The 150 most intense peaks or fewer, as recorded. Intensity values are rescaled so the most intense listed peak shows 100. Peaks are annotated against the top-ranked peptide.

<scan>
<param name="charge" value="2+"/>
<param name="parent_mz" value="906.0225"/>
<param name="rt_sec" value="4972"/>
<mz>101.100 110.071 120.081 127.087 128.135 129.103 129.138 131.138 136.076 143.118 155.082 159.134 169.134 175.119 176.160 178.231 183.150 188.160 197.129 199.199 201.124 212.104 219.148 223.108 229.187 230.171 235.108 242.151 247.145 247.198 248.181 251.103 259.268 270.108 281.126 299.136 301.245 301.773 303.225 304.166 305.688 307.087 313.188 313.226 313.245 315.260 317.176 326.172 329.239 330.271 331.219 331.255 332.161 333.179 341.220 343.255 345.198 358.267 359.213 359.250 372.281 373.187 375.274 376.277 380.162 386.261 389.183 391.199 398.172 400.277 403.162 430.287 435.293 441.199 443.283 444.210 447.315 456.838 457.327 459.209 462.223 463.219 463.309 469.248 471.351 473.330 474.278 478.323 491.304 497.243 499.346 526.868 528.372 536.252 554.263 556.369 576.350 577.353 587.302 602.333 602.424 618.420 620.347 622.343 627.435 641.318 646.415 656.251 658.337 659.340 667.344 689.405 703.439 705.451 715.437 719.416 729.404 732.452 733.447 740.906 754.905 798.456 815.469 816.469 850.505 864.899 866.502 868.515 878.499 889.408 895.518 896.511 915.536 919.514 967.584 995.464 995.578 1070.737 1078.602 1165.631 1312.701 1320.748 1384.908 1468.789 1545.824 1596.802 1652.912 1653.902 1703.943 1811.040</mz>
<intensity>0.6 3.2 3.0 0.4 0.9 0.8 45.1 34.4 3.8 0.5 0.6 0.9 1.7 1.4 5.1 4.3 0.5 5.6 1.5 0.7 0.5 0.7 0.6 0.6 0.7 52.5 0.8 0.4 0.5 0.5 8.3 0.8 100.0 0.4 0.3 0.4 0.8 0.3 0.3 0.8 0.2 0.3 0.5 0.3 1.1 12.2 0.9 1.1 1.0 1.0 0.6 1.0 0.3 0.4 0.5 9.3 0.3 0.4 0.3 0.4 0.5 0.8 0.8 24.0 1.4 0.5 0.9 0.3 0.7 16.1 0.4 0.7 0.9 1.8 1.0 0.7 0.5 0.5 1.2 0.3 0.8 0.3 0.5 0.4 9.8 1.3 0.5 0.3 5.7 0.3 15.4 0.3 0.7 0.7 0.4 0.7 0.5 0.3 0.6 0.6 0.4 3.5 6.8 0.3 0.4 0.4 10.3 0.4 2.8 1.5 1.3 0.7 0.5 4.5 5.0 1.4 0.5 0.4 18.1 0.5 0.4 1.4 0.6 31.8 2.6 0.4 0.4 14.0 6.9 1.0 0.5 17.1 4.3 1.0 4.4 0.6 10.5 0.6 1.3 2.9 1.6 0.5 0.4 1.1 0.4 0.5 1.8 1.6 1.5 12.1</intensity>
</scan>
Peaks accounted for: y1 376.277; y2 491.304; y3 620.347; y4 719.416; y5 816.469; y6 915.536; y7 1078.602; y8 1165.631; y9 1312.701; y11 1468.789; b1 343.255; b2 400.277; b3 499.346; b4 646.415; b5 733.447; b6 896.511; b7 995.578; b10 1320.748; y1-H2O 358.267; y1-NH3 359.250; y2-NH3 474.278; y3-H2O 602.333; y5-H2O 798.456; b5-H2O 715.437; b6-H2O 878.499; a1 315.260; a2 372.281; a3 471.351; a4 618.420; a5 705.451; a6 868.515; a7 967.584; prec 1811.040; int. VP-CO 169.134; int. VP 197.129; int. VF-CO 219.148; int. SY-CO 223.108; int. FS 235.108; int. VF 247.145; int. SY 251.103; int. GVF 304.166; int. PVE 326.172; int. FSY-H2O 380.162; int. GVFS 391.199; int. FSY 398.172; int. PVEN[Deamidated] 441.199; int. VFSY 497.243; imm(F) 120.081; imm(Y) 136.076; whole tag 230.171; tag reporter 128.135; tag reporter 129.138; tag reporter 131.138
Top candidate: [TMT6plex]-IGVFSYVPVEN[Deamidated]K[TMT6plex]
Confidence: 0.99
PTMs: a TMT 6/10/11-plex tag on the N-terminus, deamidation on N11 and a TMT 6/10/11-plex tag on K12; Chemical formula: C80[13C]8H137N15[15N]2O23; Calculated monoisotopic mass: 1810.0282 Da; Mass error: +1.2 ppm; Intensity explained: 68%; Protein match: Sporulation protein YpeB (ypeB, P38490); Protein positions: 326-337; Protein's organism: Bacillus subtilis; Neutral mass: 1810.030 Da; Residues whose order the peaks leave open: none

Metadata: Species of origin: Bacillus subtilis PY79. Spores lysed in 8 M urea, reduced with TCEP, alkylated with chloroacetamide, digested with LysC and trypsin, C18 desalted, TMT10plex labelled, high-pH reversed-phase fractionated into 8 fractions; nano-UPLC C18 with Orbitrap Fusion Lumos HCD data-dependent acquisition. For digestion, trypsin was used.